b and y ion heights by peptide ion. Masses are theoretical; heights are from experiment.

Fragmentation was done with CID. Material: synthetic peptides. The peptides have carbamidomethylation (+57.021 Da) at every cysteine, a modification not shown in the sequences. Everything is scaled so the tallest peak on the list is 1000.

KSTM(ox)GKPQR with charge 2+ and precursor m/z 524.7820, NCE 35
```
#1 175.119: 60 "y1"
#2 216.134: 30 "b2"
#3 303.178: 10 "y2"
#4 317.182: 20 "b3"
#5 366.695: 70 "y6++"
#6 400.230: 470 "y3"
#7 417.219: 220 "y7++"
#8 460.735: 1000 "y8++"
#9 464.217: 30 "b4"
#10 528.325: 10 "y4"
#11 585.347: 310 "y5"
#12 649.334: 160 "b6"
#13 732.382: 90 "y6"
#14 833.430: 130 "y7"
#15 874.445: 70 "b8"
#16 920.462: 190 "y8"
```

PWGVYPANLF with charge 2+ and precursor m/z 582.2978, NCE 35
```
#1 166.086: 34 "y1"
#2 279.170: 80 "y2"
#3 284.139: 23 "b2"
#4 341.161: 23 "b3"
#5 393.213: 45 "y3"
#6 440.229: 125 "b4"
#7 464.250: 45 "y4"
#8 561.303: 1000 "y5"
#9 603.293: 921 "b5"
#10 700.345: 34 "b6"
#11 724.366: 125 "y6"
#12 771.382: 80 "b7"
#13 885.425: 352 "b8"
#14 998.509: 421 "b9"
```

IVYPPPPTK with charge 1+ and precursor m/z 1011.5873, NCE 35
```
#1 345.213: 40 "y3"
#2 442.266: 320 "y4"
#3 539.319: 350 "y5"
#4 570.329: 20 "b5"
#5 636.372: 1000 "y6"
#6 667.381: 20 "b6"
#7 799.435: 230 "y7"
#8 865.482: 20 "b8"
#9 898.503: 10 "y8"
```

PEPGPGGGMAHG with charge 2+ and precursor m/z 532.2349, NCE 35
```
#1 227.103: 170 "b2"
#2 342.150: 50 "y8++"
#3 370.661: 20 "y9++"
#4 381.177: 30 "b4"
#5 419.187: 1000 "y10++"
#6 472.197: 20 "y5"
#7 483.709: 40 "y11++"
#8 494.719: 300 "b11++"
#9 586.240: 10 "y7"
#10 683.293: 40 "y8"
#11 740.314: 20 "y9"
#12 837.367: 720 "y10"
#13 851.372: 10 "b10"
```